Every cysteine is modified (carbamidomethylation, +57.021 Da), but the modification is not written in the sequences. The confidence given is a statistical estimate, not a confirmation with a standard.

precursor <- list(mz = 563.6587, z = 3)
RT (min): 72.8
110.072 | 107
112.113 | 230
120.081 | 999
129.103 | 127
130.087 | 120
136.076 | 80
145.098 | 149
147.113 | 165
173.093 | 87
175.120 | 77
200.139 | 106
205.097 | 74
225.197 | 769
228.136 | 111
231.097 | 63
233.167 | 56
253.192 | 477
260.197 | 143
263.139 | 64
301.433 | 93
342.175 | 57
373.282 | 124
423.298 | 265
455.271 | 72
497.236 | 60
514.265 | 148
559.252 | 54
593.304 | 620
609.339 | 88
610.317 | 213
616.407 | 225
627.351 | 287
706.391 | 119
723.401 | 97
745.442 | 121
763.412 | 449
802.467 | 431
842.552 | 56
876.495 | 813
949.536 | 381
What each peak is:
120.081,imm. F
129.103,y1-H2O
130.087,y1-NH3
145.098,a2
147.113,y1
173.093,b2
200.139,int(NI-CO)
205.097,int(FG)
228.136,int(NI)
260.197,y2
342.175,int(NIN)
373.282,y3
497.236,b5-NH3
514.265,b5
609.339,b6-H2O
610.317,b6-NH3
616.407,y6
627.351,b6
723.401,b7-NH3
745.442,y7
802.467,y8
949.536,y9
Proposed sequence: TANINLLFGEGSVILK
Confidence: 0.99
Error: +2.0 ppm
Explained intensity: 49%
Bond coverage: 10 of 15
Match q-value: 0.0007
From protein: Lysosome-associated membrane glycoprotein 1 (cd68, A0ACD6B5I3)
Residues: 200-215
Protein's organism: Danio rerio
Precursor neutral mass: 1687.954 Da
Residues the ladder does not order: T1-A2, N3-N5, G11-V13

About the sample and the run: The origin of the sample is Danio rerio. Sample details: material: gastrointestinal tract. Protease: trypsin. Instrument: Q Exactive HF; fragmentation: HCD.